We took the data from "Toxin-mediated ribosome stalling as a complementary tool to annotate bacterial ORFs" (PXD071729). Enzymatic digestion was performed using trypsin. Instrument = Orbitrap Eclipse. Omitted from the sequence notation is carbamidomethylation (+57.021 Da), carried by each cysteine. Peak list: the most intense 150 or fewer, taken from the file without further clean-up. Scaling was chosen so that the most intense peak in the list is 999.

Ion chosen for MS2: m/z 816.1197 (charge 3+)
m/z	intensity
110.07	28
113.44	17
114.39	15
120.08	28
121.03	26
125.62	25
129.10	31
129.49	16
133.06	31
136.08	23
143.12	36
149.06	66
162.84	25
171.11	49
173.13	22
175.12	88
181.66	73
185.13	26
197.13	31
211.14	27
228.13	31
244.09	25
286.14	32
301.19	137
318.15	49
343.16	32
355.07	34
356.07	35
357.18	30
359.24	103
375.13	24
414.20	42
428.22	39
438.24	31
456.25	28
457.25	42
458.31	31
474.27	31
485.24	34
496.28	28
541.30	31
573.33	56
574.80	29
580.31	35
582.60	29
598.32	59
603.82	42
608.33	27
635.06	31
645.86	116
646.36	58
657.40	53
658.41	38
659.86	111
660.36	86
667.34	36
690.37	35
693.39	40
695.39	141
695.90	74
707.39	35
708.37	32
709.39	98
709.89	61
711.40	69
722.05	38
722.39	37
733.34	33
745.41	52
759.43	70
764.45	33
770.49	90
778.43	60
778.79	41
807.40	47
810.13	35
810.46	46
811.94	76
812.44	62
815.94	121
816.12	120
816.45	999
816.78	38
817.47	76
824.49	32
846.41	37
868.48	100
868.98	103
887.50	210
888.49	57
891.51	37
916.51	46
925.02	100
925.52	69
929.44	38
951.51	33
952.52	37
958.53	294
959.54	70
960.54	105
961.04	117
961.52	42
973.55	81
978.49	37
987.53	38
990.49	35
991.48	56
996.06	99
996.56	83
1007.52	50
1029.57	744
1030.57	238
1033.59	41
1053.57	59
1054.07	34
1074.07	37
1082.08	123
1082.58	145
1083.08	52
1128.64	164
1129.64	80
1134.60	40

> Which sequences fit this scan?
* LGLGDAALIKDNHVAAAGSVVDALR | 99%

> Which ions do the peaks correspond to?
110.07 → Imm-H
143.12 → a_2
171.11 → b_2
175.12 → y_1
228.13 → GLG internal
244.09 → GDA internal
286.14 → LGD internal
343.16 → GLGD internal
357.18 → LGDA internal
359.24 → y_3
438.24 → b_5-H2O
456.25 → b_5
474.27 → y_4
573.33 → y_5
580.31 → b_7-H2O
598.32 → b_7
659.86 → b_13^2
660.36 → b_13^2 M+1
690.37 → y_14^2
693.39 → b_8-H2O
709.39 → b_14^2
709.89 → b_14^2 M+1
711.40 → b_8
759.43 → y_7
811.94 → y_16^2
812.44 → y_16^2 M+1
816.12 → prec^3
824.49 → b_9
868.48 → y_17^2
868.98 → y_17^2 M+1
887.50 → y_9
888.49 → y_9 M+1
916.51 → y_18-NH3^2
925.02 → y_18^2
925.52 → y_18^2 M+1
958.53 → y_10
959.54 → y_10 M+1
960.54 → y_19^2
961.04 → y_19^2 M+1
987.53 → y_20-NH3^2
996.06 → y_20^2
996.56 → y_20^2 M+1
1029.57 → y_11
1030.57 → y_11 M+1
1053.57 → y_21^2
1054.07 → y_21^2 M+1
1082.08 → y_22^2
1082.58 → y_22^2 M+1
1083.08 → y_22^2 M+2
1128.64 → y_12
1129.64 → y_12 M+1

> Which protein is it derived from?
Nicotinate-nucleotide pyrophosphorylase [carboxylating] (nadC, P9WJJ7), residues 163 to 187.

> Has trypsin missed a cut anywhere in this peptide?
Total missed: 1 (after K10).

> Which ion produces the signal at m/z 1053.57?
The identity of the m/z 1053.57 peak is y_21^2: the last 21 residues (DAALIKDNHVAAAGSVVDALR), charge 2+.

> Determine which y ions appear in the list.
y1, y3, y4, y5, y7, y9, y10, y11, y12, y14, y16, y17, y18, y19, y20, y21 and y22.